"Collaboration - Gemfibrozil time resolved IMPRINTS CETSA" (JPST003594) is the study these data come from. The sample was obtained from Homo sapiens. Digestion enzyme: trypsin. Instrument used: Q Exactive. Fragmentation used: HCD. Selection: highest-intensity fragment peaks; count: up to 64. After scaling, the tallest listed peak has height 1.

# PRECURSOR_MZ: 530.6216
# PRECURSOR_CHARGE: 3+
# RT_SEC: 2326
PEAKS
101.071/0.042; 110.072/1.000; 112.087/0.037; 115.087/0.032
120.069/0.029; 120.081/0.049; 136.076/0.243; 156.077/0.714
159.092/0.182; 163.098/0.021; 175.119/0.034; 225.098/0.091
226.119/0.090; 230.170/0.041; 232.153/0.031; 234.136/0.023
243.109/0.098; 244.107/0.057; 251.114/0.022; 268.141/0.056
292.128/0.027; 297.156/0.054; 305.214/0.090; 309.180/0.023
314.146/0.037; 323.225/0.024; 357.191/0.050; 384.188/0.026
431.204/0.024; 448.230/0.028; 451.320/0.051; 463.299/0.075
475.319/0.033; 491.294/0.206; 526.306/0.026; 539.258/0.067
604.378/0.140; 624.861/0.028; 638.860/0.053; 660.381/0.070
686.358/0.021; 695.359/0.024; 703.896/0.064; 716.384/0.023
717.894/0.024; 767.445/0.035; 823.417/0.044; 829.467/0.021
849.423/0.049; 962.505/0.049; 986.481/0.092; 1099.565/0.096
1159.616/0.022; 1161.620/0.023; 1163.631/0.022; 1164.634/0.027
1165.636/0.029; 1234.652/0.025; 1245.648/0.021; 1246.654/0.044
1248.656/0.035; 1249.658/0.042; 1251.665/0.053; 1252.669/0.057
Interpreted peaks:
156.077: y1 +H
243.109: y2 +S
314.146: y3 +A
539.258: y5 +PQ
695.359: y6 +R
823.417: y7 +Q
986.481: y8 +Y
1099.565: y9 +L
491.294: b1 +(tmtpro)-W
604.378: b2 +L
767.445: b3 +Y
526.306: b5++ +QR
638.860: b7++ +PQ
717.894: b9++ +AS
225.098: y2-H2O
463.299: a1
226.119: PQ internal
292.128: YQ internal
297.156: PQA internal
384.188: PQAS internal
448.230: YQR internal
101.071: imm. Q
110.072: imm. H
112.087: imm. R-NH3
136.076: imm. Y
159.092: imm. W
305.214: tag ion
First choice: (tmtpro)-WLYQRPQASH (99%)
Modifications: a TMTpro tag on the N-terminus | Molecular formula: C67[13C]7H109N19[15N]2O18 | Intensity explained: 73% | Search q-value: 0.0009 | Protein: Uroporphyrinogen decarboxylase (UROD, P06132) | Location: 180-189 | Species: Homo sapiens | Cleavage: one end was not made by the enzyme